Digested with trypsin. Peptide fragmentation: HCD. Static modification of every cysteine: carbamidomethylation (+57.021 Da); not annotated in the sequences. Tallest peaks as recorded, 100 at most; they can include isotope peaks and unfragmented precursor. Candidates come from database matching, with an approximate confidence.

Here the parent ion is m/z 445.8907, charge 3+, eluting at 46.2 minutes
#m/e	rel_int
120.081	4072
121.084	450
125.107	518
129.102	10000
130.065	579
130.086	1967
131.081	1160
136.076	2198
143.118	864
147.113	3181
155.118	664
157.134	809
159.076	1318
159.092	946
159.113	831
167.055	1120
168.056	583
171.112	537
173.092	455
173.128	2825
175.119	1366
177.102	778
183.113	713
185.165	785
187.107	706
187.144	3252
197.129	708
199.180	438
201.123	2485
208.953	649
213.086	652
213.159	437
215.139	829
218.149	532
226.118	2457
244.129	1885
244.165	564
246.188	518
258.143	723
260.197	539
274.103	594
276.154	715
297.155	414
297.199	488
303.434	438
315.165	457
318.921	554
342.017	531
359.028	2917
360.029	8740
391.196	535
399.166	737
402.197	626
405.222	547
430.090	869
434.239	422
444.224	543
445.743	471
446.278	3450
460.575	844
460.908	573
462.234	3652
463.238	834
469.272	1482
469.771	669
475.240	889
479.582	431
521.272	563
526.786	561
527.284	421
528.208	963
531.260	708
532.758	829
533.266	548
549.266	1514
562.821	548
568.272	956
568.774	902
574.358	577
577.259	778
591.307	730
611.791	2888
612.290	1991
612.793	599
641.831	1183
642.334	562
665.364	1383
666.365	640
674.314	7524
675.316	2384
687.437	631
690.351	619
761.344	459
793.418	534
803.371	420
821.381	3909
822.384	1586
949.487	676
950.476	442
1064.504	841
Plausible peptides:
1. LSADKFPDWEK [99%]
Modifications: none
Error: -0.3 ppm
Share of listed intensity explained: 50%
Residues whose order the peaks leave open: none
Peak annotations: 120.081 = immonium F, 121.084 = immonium F iso1, 129.102 = y1-18, 130.086 = y1-17, 147.113 = y1, 159.092 = immonium W, 173.128 = a2, 183.113 = b2-18, 201.123 = b2, 244.165 = a3, 258.143 = b5^2, 274.103 = SAD internal, 276.154 = y2, 315.165 = ADK internal, 391.196 = DKF internal, 399.166 = PDW internal, 402.197 = SADK internal, 444.224 = y3-18, 462.234 = y3, 463.238 = y3 iso1, 475.240 = y7^2, 528.208 = PDWE internal, 532.758 = y8^2, 568.272 = y9^2, 568.774 = y9^2 iso1, 577.259 = y4, 611.791 = y10^2, 612.290 = y10^2 iso1, 612.793 = y10^2 iso2, 674.314 = y5, 675.316 = y5 iso1, 803.371 = y6-18, 821.381 = y6, 822.384 = y6 iso1, 949.487 = y7, 1064.504 = y8